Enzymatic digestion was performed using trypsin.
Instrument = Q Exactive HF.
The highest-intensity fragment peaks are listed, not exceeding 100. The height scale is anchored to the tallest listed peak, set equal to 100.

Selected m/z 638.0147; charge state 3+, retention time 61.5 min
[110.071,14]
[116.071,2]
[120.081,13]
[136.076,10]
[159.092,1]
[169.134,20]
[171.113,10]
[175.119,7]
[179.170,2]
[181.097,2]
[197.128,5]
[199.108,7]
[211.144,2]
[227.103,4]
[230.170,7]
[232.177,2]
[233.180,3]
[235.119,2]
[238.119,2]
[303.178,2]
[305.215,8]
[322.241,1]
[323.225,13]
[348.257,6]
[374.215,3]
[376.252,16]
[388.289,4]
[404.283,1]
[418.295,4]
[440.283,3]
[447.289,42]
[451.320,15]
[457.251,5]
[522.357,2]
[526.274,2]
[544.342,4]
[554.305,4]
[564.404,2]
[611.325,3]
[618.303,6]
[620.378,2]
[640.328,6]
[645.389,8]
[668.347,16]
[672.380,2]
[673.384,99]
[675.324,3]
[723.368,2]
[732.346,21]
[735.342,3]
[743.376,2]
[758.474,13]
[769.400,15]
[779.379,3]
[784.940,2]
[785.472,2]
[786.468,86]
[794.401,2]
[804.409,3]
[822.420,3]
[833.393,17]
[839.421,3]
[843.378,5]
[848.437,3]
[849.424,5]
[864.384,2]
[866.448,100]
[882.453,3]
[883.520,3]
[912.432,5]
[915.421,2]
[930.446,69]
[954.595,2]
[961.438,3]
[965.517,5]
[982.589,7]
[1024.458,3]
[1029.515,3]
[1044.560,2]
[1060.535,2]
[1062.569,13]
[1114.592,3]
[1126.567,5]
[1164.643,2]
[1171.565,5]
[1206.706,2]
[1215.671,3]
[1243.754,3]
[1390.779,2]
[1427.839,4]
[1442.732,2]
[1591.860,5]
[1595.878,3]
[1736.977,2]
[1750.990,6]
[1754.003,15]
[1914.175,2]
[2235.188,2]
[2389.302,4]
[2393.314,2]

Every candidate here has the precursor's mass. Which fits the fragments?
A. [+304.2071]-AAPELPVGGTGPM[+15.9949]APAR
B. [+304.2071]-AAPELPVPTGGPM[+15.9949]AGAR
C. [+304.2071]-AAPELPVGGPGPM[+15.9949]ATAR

Pick B, [+304.2071]-AAPELPVPTGGPM[+15.9949]AGAR. Matched b and y ion counts: 11 for A, 17 for B and 11 for C.

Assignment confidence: probable
Ion assignments: 866.448 (y10-64), 673.384 (b4), 786.468 (b5), 930.446 (y10), 447.289 (b2), 732.346 (y8), 169.134 (internal PV-28), 833.393 (y9), 376.252 (b1), 668.347 (y8-64), 769.400 (y9-64), 758.474 (a5), 1062.569 (y12-64), 171.113 (internal PT-28), 305.215 (whole tag), 645.389 (a4), 175.119 (y1), 199.108 (internal PT), 982.589 (b7), 348.257 (a1), 618.303 (y6), 912.432 (y10-18), 457.251 (y5-64), 1126.567 (y12), 1591.860 (b14-18), 965.517 (y11-64), 197.128 (internal PV), 544.342 (b3), 227.103 (internal PE), 554.305 (y6-64), 883.520 (b6), 611.325 (y13-18^2), 675.324 (y7), 374.215 (y4), 1029.515 (y11), 954.595 (a7), 211.144 (internal LP), 181.097 (internal PT-18), 303.178 (y3)